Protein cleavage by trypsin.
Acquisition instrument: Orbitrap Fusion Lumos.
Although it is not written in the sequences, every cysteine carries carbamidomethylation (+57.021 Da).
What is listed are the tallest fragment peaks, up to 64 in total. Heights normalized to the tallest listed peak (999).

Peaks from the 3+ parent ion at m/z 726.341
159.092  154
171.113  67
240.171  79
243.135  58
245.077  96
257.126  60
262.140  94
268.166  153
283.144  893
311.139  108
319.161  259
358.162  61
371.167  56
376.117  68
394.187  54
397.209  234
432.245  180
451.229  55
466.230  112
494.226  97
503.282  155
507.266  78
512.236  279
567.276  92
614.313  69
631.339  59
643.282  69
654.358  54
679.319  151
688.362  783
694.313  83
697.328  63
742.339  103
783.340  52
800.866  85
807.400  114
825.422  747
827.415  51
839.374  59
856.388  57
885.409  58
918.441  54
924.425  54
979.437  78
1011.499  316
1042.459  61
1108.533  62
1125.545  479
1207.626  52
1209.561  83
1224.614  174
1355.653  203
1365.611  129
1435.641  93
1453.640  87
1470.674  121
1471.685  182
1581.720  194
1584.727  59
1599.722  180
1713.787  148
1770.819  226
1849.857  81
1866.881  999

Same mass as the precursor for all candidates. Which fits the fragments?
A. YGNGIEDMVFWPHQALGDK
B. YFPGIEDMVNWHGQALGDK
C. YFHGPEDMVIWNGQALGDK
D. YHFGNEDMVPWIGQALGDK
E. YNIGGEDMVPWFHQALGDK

Choice B (YFPGIEDMVNWHGQALGDK). Matched b and y ion counts: 6 for A, 16 for B, 8 for C, 6 for D and 6 for E.

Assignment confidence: very strong
Fragment assignments: 159.092 is imm W; 171.113 is internal GI; 243.135 is internal IE; 245.077 is internal ED; 257.126 is internal GQA; 262.140 is y2; 268.166 is internal PGI; 283.144 is a2; 311.139 is b2; 319.161 is y3; 358.162 is internal IED; 376.117 is internal EDM; 397.209 is internal PGIE; 432.245 is y4; 503.282 is y5; 512.236 is internal PGIED; 614.313 is y6-NH3; 631.339 is y6; 688.362 is y7; 825.422 is y8; 885.409 is y16^2; 1011.499 is y9; 1125.545 is y10; 1224.614 is y11; 1355.653 is y12; 1453.640 is y13-NH3; 1470.674 is y13; 1471.685 is y13 M+1; 1581.720 is y14-H2O; 1599.722 is y14; 1849.857 is y17-NH3; 1866.881 is y17